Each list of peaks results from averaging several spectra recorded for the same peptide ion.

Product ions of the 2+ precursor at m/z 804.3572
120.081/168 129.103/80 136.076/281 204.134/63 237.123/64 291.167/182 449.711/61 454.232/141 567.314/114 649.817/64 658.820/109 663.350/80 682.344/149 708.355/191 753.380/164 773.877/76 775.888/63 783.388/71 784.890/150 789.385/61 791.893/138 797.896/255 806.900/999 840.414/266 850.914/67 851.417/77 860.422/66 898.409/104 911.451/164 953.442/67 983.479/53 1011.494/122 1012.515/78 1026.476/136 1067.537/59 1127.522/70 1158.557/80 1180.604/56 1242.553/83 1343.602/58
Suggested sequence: TYTDTDASADLYSGK - 0.99
PTMs: none; Chemical formula: C68H102N16O29
Peaks accounted for: 136.076 -> imm Y, 840.414 -> y8, 291.167 -> y3, 753.380 -> y7, 911.451 -> y9, 682.344 -> y6, 454.232 -> y4, 1026.476 -> y10, 567.314 -> y5, 1242.553 -> y12, 129.103 -> y1-H2O, 1127.522 -> y11, 237.123 -> a2, 204.134 -> y2, 1343.602 -> y13

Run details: Organism of origin: Escherichia coli. Spectra were acquired by HCD fragmentation.